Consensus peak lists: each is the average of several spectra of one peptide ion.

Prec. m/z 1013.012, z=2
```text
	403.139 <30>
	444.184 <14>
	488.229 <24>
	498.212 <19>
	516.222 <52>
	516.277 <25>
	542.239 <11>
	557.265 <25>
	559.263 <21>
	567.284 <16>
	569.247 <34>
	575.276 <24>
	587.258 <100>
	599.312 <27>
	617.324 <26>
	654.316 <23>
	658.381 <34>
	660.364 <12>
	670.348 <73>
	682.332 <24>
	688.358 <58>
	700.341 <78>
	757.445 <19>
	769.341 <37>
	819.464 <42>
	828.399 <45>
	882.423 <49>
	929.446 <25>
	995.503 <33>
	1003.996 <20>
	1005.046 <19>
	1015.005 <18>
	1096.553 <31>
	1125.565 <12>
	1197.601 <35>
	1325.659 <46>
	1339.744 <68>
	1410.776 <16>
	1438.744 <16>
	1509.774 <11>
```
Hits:
1) ASEDLAIQTTILDSSWFK [99%]
Modifications: none | Chemical formula: C91H141N21O31 | Calculated monoisotopic mass: 2024.0102 Da | Explained intensity: 60% | Cleavages seen: 11 of 17 | Order not shown by the fragments: A1-D4, S15-K18
Annotated peaks: 587.258 b6, 700.341 b7, 516.222 b5, 882.423 y7, 1325.659 y11, 828.399 b8, 769.341 y6, 1197.601 y10, 569.247 b6-H2O, 995.503 y8, 1096.553 y9, 403.139 b4, 929.446 b9, 488.229 a5, 682.332 b7-H2O, 654.316 y5, 559.263 a6, 1003.996 parent-H2O++, 498.212 b5-H2O, 1438.744 y12, 567.284 y4, 1125.565 b11-H2O, 1509.774 y13

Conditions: Origin (species): Zea mays. Fragmentation method: CID.